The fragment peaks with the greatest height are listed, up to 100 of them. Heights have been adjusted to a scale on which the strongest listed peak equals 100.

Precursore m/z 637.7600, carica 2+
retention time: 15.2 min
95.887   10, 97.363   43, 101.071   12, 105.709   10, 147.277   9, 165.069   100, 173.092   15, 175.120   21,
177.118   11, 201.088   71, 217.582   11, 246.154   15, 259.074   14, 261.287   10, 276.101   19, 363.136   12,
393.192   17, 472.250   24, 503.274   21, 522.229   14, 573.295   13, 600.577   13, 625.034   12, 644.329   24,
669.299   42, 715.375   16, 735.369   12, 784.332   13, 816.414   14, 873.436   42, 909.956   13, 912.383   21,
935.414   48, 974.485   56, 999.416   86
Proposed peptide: M(+15.99)QSQDFEM(+15.99)AR 99%
Formula: C50H79N15O20S2; Matched intensity: 38%; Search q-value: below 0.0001; Order not shown by the fragments: M1-Q2
Assignments: 175.120 -> y1; 246.154 -> y2; 393.192 -> y3; 522.229 -> y4; 669.299 -> y5; 784.332 -> y6; 912.383 -> y7; 999.416 -> y8; 276.101 -> b2; 363.136 -> b3; 935.414 -> y8-CH4SO; 259.074 -> b2-NH3; 101.071 -> Imm-Q
Another precursor seems to contribute: AEVTGTAATPAER (2+), giving 201.088 -> b2; 472.250 -> y4; 573.295 -> y5; 715.375 -> y7; 816.414 -> y8; 873.436 -> y9; 974.485 -> y10

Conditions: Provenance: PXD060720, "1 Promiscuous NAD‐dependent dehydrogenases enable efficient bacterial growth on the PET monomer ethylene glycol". Organism(s): Paracoccus denitrificans SD1. Conditions of this sample: material: cells. The protease used was trypsin. Acquisition: HCD on Orbitrap Exploris 480.